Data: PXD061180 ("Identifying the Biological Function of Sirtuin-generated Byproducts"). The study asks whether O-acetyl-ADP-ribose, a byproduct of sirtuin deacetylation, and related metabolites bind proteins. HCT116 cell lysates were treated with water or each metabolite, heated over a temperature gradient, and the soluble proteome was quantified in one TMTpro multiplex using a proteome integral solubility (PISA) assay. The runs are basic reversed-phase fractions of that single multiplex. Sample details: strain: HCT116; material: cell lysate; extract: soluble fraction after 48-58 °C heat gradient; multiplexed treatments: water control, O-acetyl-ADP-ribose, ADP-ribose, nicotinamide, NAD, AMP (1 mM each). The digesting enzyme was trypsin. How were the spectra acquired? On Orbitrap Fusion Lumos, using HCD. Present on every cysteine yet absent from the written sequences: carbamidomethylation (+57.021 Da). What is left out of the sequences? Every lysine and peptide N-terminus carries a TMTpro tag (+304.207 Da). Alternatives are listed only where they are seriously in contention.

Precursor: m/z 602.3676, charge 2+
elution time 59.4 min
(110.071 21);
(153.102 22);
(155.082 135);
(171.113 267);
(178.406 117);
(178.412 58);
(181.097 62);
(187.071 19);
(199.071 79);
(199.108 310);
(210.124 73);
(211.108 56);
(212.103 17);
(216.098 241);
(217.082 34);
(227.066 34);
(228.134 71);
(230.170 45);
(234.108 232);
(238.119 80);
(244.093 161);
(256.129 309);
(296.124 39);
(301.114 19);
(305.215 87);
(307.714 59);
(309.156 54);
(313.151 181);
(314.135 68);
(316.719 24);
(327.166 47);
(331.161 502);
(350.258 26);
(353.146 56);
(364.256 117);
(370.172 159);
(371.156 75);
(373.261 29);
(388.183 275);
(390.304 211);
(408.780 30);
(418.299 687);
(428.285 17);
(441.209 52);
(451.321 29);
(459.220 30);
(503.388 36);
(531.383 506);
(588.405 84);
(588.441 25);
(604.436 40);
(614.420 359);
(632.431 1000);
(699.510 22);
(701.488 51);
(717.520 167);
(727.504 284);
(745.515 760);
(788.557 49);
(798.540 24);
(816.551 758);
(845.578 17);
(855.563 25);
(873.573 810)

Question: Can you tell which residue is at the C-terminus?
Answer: Asparagine, symbol N.

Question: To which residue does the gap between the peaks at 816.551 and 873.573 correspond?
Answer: The interval measures 57.022 and matches glycine (G), residue mass 57.021.

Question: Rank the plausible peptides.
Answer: IITLAGPTN - 99%

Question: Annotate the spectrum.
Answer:
632.43 → b3+
873.57 → b6+
745.52 → b4+
816.55 → b5+
418.30 → b1+
531.38 → b2+
331.16 → y3+
614.42 → b3-H2O+
199.11 → PT internal
256.13 → GPT internal
727.50 → b4-H2O+
388.18 → y4+
171.11 → PT-CO internal
216.10 → y2-H2O+
234.11 → y2+
390.30 → a1+
313.15 → y3-H2O+
717.52 → a4+
370.17 → y4-H2O+
155.08 → GP internal
305.22 → tag ion
238.12 → GPT-H2O internal
371.16 → y4-NH3+
314.14 → y3-NH3+
181.10 → PT-H2O internal
441.21 → y5-H2O+
788.56 → a5+
327.17 → AGPT internal
604.44 → a3+
503.39 → a2+
217.08 → y2-NH3+
459.22 → y5+
855.56 → b6-H2O+
798.54 → b5-H2O+
845.58 → a6+

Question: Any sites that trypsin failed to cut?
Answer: No missed sites.

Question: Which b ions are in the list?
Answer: b1, b2, b3, b4, b5 and b6.